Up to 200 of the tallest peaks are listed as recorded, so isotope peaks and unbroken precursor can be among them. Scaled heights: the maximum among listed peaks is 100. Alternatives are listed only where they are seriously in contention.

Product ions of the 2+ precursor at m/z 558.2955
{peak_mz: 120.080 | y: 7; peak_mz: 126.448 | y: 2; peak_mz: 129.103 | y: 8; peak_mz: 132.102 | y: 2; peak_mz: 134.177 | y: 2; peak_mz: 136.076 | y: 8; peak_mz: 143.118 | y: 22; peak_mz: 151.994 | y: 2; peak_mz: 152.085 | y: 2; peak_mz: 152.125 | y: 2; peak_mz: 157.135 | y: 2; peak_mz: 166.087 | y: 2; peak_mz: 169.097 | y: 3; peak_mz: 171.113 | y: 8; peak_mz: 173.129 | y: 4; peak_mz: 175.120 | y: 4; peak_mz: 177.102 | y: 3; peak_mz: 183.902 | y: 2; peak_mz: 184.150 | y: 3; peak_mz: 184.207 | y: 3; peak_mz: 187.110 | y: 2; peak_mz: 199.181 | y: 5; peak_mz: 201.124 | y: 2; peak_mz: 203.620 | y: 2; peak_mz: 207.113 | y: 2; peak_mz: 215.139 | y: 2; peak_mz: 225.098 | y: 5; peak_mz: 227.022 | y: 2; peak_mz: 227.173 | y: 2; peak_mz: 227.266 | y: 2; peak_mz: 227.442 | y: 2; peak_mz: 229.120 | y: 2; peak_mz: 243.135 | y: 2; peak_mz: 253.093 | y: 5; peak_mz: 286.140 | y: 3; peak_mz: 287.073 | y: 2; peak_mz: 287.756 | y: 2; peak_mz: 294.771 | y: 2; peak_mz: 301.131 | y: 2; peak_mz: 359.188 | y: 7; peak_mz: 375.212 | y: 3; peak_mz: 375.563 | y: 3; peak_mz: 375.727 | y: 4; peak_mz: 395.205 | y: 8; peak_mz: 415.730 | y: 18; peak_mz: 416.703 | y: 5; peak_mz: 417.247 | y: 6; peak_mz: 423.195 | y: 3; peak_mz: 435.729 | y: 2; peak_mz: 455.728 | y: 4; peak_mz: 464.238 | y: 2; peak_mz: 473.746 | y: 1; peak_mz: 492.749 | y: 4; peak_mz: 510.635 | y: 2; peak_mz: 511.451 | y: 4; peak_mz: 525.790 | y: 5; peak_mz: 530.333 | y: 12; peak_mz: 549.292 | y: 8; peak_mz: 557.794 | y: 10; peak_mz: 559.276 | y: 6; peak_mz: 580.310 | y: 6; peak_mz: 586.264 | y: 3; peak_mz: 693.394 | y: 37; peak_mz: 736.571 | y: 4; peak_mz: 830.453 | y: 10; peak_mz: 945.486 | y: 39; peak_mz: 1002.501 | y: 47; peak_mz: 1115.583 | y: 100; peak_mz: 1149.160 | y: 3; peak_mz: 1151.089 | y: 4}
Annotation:
132.102  y1+
136.076  imm Y
143.118  a2+
171.113  b2+
286.140  b3+
415.730  y6++
417.247  y3+
464.238  y7-H2O++
492.749  b8++
530.333  y4+
549.292  p-H2O++
586.264  b5+
693.394  y5+
830.453  y6+
945.486  y7+
1115.583  p+
Peptide call: GLDHYIERI, secure
Molecular formula: C50H78N14O15
Precursor mass error: -0.6 ppm
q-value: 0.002
Protein match: KN motif and ankyrin repeat domain-containing protein 1 (KANK1, Q14678)
Measured neutral mass: 1114.576 Da
Order taken from the database: G1-L2, E7-R8

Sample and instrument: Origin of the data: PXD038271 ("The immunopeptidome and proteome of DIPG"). organism=Homo sapiens. Experimental condition: strain: SU-DIPG38; material: cultured cells; health: diffuse intrinsic pontine glioma; medium: tumor stem medium; extract: HLA-A2 peptide pull-down (BB7.2); method: Q Exactive Plus, nanoLC-MS/MS DDA. The peptides were not produced by a protease digestion step.